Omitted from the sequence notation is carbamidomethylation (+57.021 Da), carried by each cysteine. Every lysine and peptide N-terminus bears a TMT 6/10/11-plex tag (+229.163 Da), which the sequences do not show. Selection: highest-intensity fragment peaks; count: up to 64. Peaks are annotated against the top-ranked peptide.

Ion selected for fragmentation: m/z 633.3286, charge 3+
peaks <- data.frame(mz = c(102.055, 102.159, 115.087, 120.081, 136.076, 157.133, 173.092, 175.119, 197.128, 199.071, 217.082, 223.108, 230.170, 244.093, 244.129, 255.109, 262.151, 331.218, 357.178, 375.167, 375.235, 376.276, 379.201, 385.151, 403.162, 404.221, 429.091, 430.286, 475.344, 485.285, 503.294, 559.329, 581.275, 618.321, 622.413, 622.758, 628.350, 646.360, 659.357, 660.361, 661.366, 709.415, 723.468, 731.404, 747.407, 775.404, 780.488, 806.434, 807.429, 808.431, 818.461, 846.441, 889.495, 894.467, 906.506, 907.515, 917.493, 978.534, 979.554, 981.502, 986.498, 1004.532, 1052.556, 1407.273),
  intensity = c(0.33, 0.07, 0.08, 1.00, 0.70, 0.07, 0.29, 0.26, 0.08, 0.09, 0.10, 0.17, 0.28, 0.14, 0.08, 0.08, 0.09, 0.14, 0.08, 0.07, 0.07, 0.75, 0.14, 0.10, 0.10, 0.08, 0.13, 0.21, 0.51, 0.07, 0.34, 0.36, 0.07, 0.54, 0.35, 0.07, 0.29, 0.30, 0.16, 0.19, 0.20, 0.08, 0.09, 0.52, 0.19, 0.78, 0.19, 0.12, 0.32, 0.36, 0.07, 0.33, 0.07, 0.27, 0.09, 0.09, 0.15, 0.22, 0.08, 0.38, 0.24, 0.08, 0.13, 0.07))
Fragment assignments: {"y1 +R": 175.119, "y2 +S": 262.151, "y3 +I": 375.235, "y4 +Q": 503.294, "y5 +D": 618.321, "y6 +L": 731.404, "y7 +Y": 894.467, "y8 +S": 981.502, "b1 +T": 331.218, "b2 +V": 430.286, "b3 +E": 559.329, "b4 +S": 646.360, "b5 +E": 775.404, "b6 +A": 846.441, "y4-18": 485.285, "b4-18": 628.350, "b8-18": 986.498, "a5": 747.407, "int. ES-18": 199.071, "int. ES": 217.082, "int. DQ": 244.093, "int. LDQ": 357.178, "imm E": 102.055, "imm Y": 136.076, "tag ion": 230.170}
Peptide call: TVESEAASYLDQISR
ID confidence: 0.99
Mods: only the fixed ones; Chemical formula: C78[13C]4H133N20[15N]O30; Precursor mass error: +0.4 ppm; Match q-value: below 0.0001

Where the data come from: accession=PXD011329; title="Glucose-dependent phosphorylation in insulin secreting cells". Sampled organism(s): Rattus norvegicus. Recorded for this sample: strain: INS-1E; material: cell lysate; medium: Krebs-Ringer bicarbonate HEPES buffer; multiplexed conditions: high glucose 16.7 mM and low glucose 2.5 mM at 5, 30 and 60 min. The protein sample was treated with trypsin for digestion. Instrument used: LTQ Orbitrap Elite.